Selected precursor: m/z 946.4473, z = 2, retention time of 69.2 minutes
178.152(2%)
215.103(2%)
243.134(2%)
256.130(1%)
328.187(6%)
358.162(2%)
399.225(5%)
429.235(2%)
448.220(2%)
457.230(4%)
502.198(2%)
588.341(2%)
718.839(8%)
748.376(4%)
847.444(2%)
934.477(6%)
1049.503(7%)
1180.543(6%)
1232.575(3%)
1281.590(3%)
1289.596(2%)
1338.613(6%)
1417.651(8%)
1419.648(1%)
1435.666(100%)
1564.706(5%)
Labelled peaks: 1435.67 [y14], 1417.65 [y14-H2O], 1049.50 [y10], 328.19 [b3], 1180.54 [y11], 1338.61 [y13], 934.48 [y9], 1564.71 [y15], 457.23 [b4], 748.38 [y7], 1281.59 [y12], 243.13 [internal LE], 215.10 [b2], 502.20 [internal PGTMD], 429.24 [a4], 448.22 [y4], 358.16 [internal DLE], 847.44 [y8], 256.13 [internal PGT]
ID: VDLEPGTMDSVRSGPFGQ
Conf.: almost certain
Calculated monoisotopic mass: 1890.8782 Da
Error: +1.0 ppm
Intensity explained: 88%
Neutral mass: 1890.880 Da

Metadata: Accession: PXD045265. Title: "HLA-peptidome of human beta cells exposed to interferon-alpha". The origin of the sample is Homo sapiens. Recorded for this sample: strain: ECN90 beta-cell line; material: pancreatic beta cells; treatment: interferon-alpha; fraction: odd HPLC fractions pool. Was there a digestion step? No, the peptides were measured without protease treatment. Mass spectrometer: Q Exactive HF.